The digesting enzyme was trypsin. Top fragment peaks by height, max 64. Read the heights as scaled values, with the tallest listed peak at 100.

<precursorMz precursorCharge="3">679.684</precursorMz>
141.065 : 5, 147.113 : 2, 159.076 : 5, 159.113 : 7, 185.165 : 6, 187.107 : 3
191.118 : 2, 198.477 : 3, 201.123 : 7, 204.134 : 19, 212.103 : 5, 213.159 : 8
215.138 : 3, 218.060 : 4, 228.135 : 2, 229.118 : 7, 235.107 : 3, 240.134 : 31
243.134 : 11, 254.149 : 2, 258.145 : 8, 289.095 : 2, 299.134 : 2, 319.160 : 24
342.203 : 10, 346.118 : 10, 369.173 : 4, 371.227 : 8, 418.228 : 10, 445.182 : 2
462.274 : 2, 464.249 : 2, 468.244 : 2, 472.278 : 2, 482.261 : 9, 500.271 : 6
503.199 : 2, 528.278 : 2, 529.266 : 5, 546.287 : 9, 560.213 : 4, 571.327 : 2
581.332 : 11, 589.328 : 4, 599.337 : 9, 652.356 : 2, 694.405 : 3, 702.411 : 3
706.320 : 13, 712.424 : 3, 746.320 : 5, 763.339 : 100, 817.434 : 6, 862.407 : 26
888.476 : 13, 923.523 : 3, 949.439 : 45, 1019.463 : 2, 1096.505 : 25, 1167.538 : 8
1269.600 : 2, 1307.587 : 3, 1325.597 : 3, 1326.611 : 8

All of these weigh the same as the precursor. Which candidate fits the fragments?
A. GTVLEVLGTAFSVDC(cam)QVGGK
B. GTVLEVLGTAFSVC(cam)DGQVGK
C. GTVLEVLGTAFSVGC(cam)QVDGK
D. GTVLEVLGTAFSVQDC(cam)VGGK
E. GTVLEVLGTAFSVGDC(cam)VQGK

Answer C: GTVLEVLGTAFSVGC(cam)QVDGK. Count the b and y ions that match: 14 for A, 14 for B, 18 for C, 14 for D and 15 for E.

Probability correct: 99%
Identified fragments: b2-H2O = 141.065, y1 = 147.113, b2 = 159.076, int(VL-CO) = 185.165, y2-NH3 = 187.107, int(TV) = 201.123, y2 = 204.134, int(VL) = 213.159, int(LE-CO) = 215.138, int(GC(cam)) = 218.060, int(QV) = 228.135, int(EV) = 229.118, int(FS) = 235.107, b3-H2O = 240.134, int(LE) = 243.134, b3 = 258.145, int(C(cam)Q) = 289.095, y3 = 319.160, int(VLE) = 342.203, int(GC(cam)Q) = 346.118, b4 = 371.227, y4 = 418.228, int(VGC(cam)Q) = 445.182, a5 = 472.278, b5-H2O = 482.261, b5 = 500.271, y5-H2O = 528.278, y5-NH3 = 529.266, y5 = 546.287, b6-H2O = 581.332, b6 = 599.337, b7-H2O = 694.405, y6 = 706.320, b7 = 712.424, y7-NH3 = 746.320, y7 = 763.339, y8 = 862.407, b10-H2O = 923.523, y9 = 949.439, y10 = 1096.505, y11 = 1167.538, y13-H2O = 1307.587, y13 = 1325.597